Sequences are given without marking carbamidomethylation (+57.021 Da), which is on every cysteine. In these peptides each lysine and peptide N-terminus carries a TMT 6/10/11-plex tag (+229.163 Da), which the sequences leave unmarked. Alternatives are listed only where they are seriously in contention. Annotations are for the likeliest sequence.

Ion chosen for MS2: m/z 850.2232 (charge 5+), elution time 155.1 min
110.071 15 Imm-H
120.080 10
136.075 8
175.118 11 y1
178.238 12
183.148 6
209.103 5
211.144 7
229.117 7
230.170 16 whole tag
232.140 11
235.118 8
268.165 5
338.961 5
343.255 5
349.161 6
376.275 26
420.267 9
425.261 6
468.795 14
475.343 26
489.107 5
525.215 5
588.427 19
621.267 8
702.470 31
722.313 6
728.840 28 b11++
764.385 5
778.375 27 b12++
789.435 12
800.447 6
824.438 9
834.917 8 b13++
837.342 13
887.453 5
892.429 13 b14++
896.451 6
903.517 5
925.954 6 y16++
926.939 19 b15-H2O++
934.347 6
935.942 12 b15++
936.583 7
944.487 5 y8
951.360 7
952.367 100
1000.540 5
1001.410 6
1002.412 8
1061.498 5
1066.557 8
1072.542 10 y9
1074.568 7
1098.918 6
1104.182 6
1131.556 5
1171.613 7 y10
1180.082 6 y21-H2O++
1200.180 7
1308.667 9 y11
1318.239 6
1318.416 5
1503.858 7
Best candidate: DLGMMIHEQGDVIDSIEANVENAEVHVQQANQQLSR 90%
PTMs: only the fixed ones | Formula: C174[13C]4H289N52[15N]O63S2 | Intensity explained: 27% | Cleavages seen: 11 of 35 | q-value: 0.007 | Taxon: Felis catus | Neutral mass: 4246.080 Da | Residues whose order the peaks leave open: D1-D11, I16-V20, E21-V25, Q29-S35
Further peaks fit a co-eluting peptide: CCATDDPPACYAHVFDEFKPLVEEPHNLVK (5+), giving y1 376.275, y2 475.343, y3 588.427, b3 621.267, y4 702.470, b4 722.313, b5 837.342, y6 936.583, b6 952.367, y11 1503.858

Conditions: The sample was taken from Felis catus. Sample details: material: kidney cortex. The peptides come from proteins digested with trypsin. Recorded on Orbitrap Fusion Lumos.